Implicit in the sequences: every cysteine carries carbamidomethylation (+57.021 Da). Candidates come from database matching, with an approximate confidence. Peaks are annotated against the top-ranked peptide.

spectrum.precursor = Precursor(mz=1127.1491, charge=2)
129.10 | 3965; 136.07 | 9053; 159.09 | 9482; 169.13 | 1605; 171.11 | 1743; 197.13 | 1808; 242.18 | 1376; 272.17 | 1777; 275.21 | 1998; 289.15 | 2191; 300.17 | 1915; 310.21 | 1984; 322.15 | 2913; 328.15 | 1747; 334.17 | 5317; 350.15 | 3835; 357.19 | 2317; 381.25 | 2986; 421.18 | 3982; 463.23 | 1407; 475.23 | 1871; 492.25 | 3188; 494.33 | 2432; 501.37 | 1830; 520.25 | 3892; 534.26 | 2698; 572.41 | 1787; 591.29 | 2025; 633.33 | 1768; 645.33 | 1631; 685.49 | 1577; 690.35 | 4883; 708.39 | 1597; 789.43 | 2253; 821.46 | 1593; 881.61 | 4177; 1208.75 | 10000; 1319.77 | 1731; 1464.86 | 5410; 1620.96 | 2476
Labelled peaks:
275.21 → y2
501.37 → y4
572.41 → y5
685.49 → y6
881.61 → y8
1208.75 → y11
1464.86 → y14
1620.96 → y16
171.11 → b2
334.17 → b3
520.25 → b4
633.33 → b5
690.35 → b6
789.43 → b7
129.10 → y1-H2O
1319.77 → y12-NH3
492.25 → a4
169.13 → int(PV-CO)
197.13 → int(PV)
242.18 → int(LK)
272.17 → int(WL-CO)
300.17 → int(WL)
310.21 → int(PVL)
322.15 → int(YW-CO)
328.15 → int(PTE)
350.15 → int(YW)
357.19 → int(WLG)
381.25 → int(PVLA)
421.18 → int(AYW)
463.23 → int(YWL)
494.33 → int(PVLAI)
534.26 → int(AYWL)
136.07 → immonium Y
159.09 → immonium W
Best hit: VAYWLGVGAQPTEPVLAILKK (0.99)
Formula: C108H173N25O27
Calculated monoisotopic mass: 2252.2933 Da
Error: -4.3 ppm
Explained intensity: 91%
Bond coverage: 12 of 20
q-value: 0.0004
Source protein: Small ribosomal subunit protein bS16 (rpsP, O69879)
Taxon: Streptomyces coelicolor
Measured neutral mass: 2252.284 Da

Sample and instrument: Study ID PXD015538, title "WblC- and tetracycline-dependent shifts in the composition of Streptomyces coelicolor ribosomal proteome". The biological source of the sample is Streptomyces coelicolor A3(2). Recorded for this sample: strain: A3(2); material: 70S ribosome fraction; genotype: wblC deletion mutant; treatment: tetracycline; dose: 0.25 µg/ml; time: 2 h. Proteolysis: trypsin. Mass spectrometer: Q Exactive. Fragmentation method: HCD.